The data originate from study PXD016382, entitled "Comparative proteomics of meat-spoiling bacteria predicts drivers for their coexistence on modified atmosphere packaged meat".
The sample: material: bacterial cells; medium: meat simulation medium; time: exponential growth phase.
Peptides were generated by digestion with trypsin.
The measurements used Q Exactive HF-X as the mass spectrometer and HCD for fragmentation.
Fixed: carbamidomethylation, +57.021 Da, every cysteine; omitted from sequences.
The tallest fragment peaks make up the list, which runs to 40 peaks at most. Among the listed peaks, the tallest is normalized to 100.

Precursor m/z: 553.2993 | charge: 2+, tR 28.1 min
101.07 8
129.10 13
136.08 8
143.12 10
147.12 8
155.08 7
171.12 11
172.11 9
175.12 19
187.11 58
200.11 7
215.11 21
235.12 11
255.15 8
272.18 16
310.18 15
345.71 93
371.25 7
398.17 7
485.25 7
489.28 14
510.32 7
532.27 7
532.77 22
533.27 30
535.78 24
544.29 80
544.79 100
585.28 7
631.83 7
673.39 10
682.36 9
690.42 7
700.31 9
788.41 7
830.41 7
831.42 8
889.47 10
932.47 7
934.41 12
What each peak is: [(175.12, "y1 +R"), (272.18, "y2 +P"), (371.25, "y3 +V"), (690.42, "y5 +YR"), (345.71, "y5 2+"), (200.11, "b2 +QA"), (255.15, "y2-NH3"), (510.32, "y4-NH3"), (673.39, "y5-NH3"), (788.41, "y6-NH3"), (889.47, "y7-NH3"), (398.17, "b4-H2O"), (101.07, "a1"), (172.11, "a2"), (544.29, "p-H2O 2+"), (544.79, "p-NH3 2+"), (136.08, "imm(Y)")]
ID: QATDYRVPR
ID confidence: near certain
Formula: C47H76N16O15
Calculated mass: 1104.5676 Da
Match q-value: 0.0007